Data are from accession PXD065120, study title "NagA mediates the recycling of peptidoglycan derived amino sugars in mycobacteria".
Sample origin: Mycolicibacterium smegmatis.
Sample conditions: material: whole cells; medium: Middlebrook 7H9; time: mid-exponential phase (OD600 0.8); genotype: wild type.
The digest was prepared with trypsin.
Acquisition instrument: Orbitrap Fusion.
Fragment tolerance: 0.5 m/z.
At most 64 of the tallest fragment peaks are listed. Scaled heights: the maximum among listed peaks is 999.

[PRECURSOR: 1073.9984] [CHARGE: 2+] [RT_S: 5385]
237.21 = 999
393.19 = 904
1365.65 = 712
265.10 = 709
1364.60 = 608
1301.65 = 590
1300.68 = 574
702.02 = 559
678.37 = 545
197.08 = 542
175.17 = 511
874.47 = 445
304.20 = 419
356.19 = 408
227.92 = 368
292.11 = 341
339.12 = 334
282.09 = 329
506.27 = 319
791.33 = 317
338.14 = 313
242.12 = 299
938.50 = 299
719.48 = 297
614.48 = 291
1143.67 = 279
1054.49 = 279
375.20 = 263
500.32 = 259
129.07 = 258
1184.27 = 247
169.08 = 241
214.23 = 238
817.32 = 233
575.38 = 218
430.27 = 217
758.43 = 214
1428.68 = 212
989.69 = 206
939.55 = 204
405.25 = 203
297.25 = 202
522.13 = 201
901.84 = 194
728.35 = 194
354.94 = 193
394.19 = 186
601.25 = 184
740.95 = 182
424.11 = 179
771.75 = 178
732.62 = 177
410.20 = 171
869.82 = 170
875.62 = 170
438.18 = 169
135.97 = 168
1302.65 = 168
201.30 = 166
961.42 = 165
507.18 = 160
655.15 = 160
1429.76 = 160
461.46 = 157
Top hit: TYQLNVGGNM[+15.9949]DFLNM[+15.9949]LER [secure, 99%]
Modified residues: oxidation on M10 and oxidation on M15
Monoisotopic mass: 2145.9823 Da
Mass error: -0.0 ppm
Share of listed intensity explained: 35%
From protein: Inositol-3-phosphate synthase (ino1, A0R7G6)
Position in protein: 217-234
Neutral mass: 2145.982 Da
Fragment matches: 237.21 = a2+, 393.19 = b3+, 265.10 = b2+, 678.37 = y5+, 175.17 = y1+, 304.20 = y2+, 506.27 = b4+, 791.33 = y6+, 938.50 = y7+, 719.48 = b6+, 375.20 = b3-H2O+, 758.43 = b7-H2O+, 1428.68 = y12+, 939.55 = y7+ 13C, 394.19 = b3+ 13C, 601.25 = y9++, 135.97 = immonium Y, 1429.76 = y12+ 13C